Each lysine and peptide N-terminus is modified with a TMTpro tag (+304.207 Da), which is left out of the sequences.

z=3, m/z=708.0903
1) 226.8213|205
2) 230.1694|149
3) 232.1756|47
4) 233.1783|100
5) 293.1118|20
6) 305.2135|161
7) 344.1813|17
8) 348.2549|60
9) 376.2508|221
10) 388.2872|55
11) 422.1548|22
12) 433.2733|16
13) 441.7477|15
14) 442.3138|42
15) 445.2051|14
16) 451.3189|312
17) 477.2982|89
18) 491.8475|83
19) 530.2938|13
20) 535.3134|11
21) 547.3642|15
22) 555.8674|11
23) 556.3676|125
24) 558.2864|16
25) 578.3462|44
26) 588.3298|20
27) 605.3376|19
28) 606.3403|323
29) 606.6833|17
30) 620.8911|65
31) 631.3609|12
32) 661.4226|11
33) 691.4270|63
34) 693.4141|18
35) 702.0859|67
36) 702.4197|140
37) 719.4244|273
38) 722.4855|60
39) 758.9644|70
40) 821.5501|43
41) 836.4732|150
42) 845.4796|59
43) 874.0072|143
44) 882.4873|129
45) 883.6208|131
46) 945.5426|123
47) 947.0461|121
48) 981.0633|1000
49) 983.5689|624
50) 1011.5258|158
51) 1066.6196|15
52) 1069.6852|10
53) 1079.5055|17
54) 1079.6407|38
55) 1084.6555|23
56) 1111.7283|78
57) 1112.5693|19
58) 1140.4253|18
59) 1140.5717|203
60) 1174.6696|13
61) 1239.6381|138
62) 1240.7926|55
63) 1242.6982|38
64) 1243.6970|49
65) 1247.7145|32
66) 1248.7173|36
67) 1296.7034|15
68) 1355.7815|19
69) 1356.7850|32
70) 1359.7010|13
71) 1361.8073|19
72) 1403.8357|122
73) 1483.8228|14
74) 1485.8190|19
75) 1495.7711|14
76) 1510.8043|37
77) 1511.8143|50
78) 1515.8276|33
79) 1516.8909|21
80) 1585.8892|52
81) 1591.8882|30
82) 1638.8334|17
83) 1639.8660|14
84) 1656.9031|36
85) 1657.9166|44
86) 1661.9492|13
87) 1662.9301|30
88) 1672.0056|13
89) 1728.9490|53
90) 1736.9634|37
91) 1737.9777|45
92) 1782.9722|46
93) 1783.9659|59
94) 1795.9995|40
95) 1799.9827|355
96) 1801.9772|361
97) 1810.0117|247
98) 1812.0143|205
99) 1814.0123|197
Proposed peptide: ATEIYEEVKK
Estimated confidence: 99%
Modified residues: only the fixed ones
Elemental formula: C78[13C]21H163N15[15N]6O28
Monoisotopic mass: 2121.2503 Da
Share of listed intensity explained: 40%
Bonds covered: 9 of 9
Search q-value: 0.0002
Source protein: peptidylprolyl isomerase (ppiD, Q6MRQ5)
Protein positions: 148-157
Species: Bdellovibrio bacteriovorus
Observed mass: 2121.249 Da
Peak identities: [(305.2135, "whole tag"), (344.1813, "internal-TEI"), (348.2549, "a1"), (376.2508, "b1"), (422.1548, "internal-YEE"), (442.3138, "y2++"), (451.3189, "y1"), (477.2982, "b2"), (491.8475, "y3++"), (547.3642, "y4-H2O++"), (556.3676, "y4++"), (578.3462, "a3"), (588.3298, "b3-H2O"), (606.3403, "b3"), (620.8911, "y5++"), (661.4226, "internal-EVK"), (691.4270, "a4"), (693.4141, "y6-H2O++"), (702.0859, "prec-H2O+++"), (702.4197, "y6++"), (719.4244, "b4"), (758.9644, "y7++"), (836.4732, "b9++"), (874.0072, "y9++"), (882.4873, "b5"), (883.6208, "y2"), (1011.5258, "b6"), (1111.7283, "y4"), (1112.5693, "a7"), (1140.5717, "b7"), (1239.6381, "b8"), (1403.8357, "y6")]

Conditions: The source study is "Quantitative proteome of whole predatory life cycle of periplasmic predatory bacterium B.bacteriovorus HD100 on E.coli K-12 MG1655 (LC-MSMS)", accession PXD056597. Taxonomy: Bdellovibrio bacteriovorus HD100. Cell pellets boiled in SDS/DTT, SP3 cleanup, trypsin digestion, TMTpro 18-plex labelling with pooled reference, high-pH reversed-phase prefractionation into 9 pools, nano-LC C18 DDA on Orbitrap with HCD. Recorded for this sample: strain: HD100 and K-12 MG1655; material: cell pellet; genotype: wild type; medium: Ca/HEPES buffer. Peptides were generated by digestion with trypsin. MS/MS acquired on Orbitrap Fusion Lumos.